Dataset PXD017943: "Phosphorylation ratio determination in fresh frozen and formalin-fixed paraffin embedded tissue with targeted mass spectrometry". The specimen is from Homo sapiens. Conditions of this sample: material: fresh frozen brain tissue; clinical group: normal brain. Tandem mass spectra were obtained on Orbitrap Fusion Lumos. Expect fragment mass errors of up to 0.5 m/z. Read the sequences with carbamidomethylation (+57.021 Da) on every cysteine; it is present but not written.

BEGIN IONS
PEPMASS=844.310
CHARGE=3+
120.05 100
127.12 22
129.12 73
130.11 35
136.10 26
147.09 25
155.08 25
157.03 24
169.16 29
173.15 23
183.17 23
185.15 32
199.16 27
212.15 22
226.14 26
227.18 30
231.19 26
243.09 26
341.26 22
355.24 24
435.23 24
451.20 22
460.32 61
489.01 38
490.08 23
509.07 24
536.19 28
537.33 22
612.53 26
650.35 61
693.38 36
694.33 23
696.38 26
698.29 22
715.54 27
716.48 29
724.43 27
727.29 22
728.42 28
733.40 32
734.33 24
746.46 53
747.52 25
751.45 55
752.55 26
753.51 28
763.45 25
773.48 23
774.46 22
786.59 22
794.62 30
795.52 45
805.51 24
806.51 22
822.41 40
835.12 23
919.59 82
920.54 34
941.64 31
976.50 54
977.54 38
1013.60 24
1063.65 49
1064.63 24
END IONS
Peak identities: -
First choice: no peptide assigned
Precursor neutral mass: 2529.908 Da